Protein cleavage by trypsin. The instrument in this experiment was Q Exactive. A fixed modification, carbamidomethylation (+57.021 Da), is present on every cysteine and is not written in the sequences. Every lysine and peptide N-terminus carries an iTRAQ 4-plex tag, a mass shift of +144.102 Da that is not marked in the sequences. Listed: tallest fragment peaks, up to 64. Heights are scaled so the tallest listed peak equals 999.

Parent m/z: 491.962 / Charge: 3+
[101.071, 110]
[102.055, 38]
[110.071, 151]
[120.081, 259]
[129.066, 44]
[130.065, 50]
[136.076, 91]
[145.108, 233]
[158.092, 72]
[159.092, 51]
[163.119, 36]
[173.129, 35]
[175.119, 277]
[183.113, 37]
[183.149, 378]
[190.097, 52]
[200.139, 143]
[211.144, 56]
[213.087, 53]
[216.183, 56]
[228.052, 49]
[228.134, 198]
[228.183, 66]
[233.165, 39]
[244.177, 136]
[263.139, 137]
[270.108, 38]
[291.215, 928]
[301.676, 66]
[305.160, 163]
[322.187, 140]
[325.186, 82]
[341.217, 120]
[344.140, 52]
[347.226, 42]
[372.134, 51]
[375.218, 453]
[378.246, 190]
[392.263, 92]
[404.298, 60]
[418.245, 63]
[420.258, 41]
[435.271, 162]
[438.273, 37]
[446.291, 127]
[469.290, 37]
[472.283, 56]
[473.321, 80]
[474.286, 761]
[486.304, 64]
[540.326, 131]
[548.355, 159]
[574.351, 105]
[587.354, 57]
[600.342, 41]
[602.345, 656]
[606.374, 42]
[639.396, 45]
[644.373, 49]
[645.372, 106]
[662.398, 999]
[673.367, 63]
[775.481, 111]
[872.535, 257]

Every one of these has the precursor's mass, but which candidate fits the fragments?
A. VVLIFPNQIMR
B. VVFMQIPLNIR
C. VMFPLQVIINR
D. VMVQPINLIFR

Answer D: VMVQPINLIFR. Matched b and y ions stand at 2 for A, 2 for B, 3 for C and 11 for D.

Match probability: 0.99
Labelled peaks: [(175.119, "y1"), (322.187, "y2"), (435.271, "y3"), (548.355, "y4"), (662.398, "y5"), (775.481, "y6"), (872.535, "y7"), (244.177, "b1"), (375.218, "b2"), (474.286, "b3"), (602.345, "b4"), (158.092, "y1-NH3"), (305.160, "y2-NH3"), (418.245, "y3-NH3"), (645.372, "y5-NH3"), (216.183, "a1"), (347.226, "a2"), (446.291, "a3"), (574.351, "a4"), (183.149, "internal PI-CO"), (200.139, "internal VQ-CO"), (211.144, "internal PI"), (228.134, "internal VQ"), (325.186, "internal VQP"), (341.217, "internal INL"), (438.273, "internal VQPI"), (101.071, "Imm-Q"), (120.081, "Imm-F"), (145.108, "whole tag")]